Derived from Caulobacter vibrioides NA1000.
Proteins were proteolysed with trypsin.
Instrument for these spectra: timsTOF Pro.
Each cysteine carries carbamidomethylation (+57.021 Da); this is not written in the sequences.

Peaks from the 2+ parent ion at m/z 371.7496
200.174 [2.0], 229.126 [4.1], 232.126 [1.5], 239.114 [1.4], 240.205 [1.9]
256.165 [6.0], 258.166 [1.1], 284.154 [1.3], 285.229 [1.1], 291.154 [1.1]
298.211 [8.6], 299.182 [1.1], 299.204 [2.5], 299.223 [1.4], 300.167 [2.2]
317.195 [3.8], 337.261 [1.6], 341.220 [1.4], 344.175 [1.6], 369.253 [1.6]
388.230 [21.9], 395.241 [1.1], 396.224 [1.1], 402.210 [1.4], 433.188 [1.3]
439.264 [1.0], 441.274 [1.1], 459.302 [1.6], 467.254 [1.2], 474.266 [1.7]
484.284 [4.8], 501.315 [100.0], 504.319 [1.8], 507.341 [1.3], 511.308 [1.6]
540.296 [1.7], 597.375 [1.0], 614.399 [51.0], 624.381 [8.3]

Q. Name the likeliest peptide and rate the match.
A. KILAAAR 95%

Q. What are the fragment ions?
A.
229.126,y2-NH3
256.165,internal-LAA
298.211,internal-ILA
299.182,y3-H2O
300.167,y3-NH3
317.195,y3
337.261,b3-H2O
388.230,y4
484.284,y5-NH3
501.315,y5
597.375,y6-NH3
614.399,y6

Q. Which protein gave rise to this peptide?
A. Methylcrotonyl-CoA carboxylase biotin-containing subunit (CCNA_02250, A0A0H3C9X8), residues 65 to 71.

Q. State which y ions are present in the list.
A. y3, y4, y5 and y6.